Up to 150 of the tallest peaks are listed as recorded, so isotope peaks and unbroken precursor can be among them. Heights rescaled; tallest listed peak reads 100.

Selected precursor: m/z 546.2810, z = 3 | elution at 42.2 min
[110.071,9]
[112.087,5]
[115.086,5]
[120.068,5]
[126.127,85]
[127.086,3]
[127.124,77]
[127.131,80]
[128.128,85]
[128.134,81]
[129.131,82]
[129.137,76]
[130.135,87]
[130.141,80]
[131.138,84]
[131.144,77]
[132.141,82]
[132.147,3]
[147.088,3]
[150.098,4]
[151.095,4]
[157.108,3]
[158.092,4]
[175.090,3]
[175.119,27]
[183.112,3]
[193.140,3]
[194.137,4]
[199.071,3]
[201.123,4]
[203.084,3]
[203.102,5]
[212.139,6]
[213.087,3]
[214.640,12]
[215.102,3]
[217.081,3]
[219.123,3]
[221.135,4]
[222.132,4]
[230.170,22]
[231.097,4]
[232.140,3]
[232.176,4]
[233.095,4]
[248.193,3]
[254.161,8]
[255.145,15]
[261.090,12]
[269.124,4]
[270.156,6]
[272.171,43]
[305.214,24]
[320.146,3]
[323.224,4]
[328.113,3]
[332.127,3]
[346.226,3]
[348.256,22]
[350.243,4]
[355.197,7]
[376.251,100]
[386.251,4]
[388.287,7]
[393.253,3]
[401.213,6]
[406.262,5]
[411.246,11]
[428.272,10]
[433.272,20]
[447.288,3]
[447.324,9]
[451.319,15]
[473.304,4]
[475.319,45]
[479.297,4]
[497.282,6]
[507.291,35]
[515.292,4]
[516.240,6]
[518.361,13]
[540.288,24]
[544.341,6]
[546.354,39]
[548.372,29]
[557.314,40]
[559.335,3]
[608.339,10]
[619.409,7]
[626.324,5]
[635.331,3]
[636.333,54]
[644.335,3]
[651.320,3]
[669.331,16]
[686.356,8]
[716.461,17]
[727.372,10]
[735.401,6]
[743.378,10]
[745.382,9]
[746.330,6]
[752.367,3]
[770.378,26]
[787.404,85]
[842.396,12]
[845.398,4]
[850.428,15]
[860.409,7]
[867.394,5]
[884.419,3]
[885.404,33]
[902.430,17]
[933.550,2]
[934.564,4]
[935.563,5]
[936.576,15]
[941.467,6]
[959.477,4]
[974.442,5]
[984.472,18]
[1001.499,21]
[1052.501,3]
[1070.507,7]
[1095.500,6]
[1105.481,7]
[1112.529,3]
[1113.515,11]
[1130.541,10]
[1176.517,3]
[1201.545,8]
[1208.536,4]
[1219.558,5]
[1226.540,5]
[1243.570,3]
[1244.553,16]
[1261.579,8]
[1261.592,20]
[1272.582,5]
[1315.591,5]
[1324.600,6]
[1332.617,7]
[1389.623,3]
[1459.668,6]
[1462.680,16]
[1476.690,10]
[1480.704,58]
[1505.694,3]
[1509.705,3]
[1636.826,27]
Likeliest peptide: (tmtpro)-AMEVDTEERPR 99%
Elemental formula: C61[13C]7H114N18[15N]2O24S
Monoisotopic mass: 1635.8211 Da
Precursor error: +0.0 ppm
Share of listed intensity explained: 72%
Backbone bonds with an ion: 10 of 10
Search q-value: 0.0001
Source protein: Nucleolar protein 16 (Nop16, Q9CPT5)
Organism: Mus musculus
Neutral mass: 1635.821 Da
Order taken from the database: none
Fragment assignments: 112.09: immonium R-NH3 | 126.13: reporter ion | 127.12: reporter ion | 127.13: reporter ion | 128.13: reporter ion | 128.13: reporter ion | 129.13: reporter ion | 129.14: reporter ion | 130.14: reporter ion | 130.14: reporter ion | 131.14: reporter ion | 131.14: reporter ion | 132.14: reporter ion | 132.15: reporter ion | 157.11: y1-H2O | 158.09: y1-NH3 | 175.12: y1 | 199.07: internal DT-H2O | 203.10: internal TE-CO | 213.09: internal TE-H2O | 214.64: y3^2+ | 215.10: internal VD | 217.08: internal DT | 231.10: internal TE | 233.10: internal ME-CO | 254.16: y2-H2O | 255.15: y2-NH3 | 261.09: internal ME | 270.16: y4-H2O^2+ | 272.17: y2 | 305.21: intact tag | 348.26: a1 | 376.25: b1 | 411.25: y3-NH3 | 428.27: y3 | 479.30: a2 | 507.29: b2 | 516.24: internal TEER | 540.29: y4-NH3 | 557.31: y4 | 608.34: a3 | 636.33: b3 | 669.33: y5-NH3 | 686.36: y5 | 735.40: b4 | 770.38: y6-NH3 | 787.40: y6 | 850.43: b5 | 884.42: y7-H2O | 885.40: y7-NH3 | 902.43: y7 | 984.47: y8-NH3 | 1001.50: y8 | 1112.53: y9-H2O | 1113.52: y9-NH3 | 1130.54: y9 | 1243.57: y10-H2O | 1244.55: y10-NH3 | 1261.58: y10 | 1636.83: prec

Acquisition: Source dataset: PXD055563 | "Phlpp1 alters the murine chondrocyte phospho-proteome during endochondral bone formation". The specimen is from Mus musculus. Recorded for this sample: material: chondrocytes; extract: total protein (unenriched); fraction: 11. Peptides were produced with trypsin as the protease. The peptides were measured on Orbitrap Fusion Lumos.